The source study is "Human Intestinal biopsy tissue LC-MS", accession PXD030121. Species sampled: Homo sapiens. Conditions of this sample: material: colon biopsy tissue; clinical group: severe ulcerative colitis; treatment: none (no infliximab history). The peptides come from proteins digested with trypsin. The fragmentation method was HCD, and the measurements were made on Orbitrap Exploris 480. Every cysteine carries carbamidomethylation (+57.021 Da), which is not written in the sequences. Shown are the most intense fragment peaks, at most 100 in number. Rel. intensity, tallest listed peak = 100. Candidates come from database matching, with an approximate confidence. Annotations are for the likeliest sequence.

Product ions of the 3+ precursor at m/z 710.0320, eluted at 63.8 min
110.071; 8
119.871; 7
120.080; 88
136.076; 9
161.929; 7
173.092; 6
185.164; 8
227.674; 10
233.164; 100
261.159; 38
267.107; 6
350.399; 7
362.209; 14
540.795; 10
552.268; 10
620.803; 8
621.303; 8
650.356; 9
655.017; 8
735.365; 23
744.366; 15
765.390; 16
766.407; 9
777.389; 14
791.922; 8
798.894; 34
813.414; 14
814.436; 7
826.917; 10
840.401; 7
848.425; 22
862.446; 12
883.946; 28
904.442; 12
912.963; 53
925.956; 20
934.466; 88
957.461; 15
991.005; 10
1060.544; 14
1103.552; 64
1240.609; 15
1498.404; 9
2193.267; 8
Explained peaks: nothing assigned
Call: unidentified
Precursor neutral mass: 2127.074 Da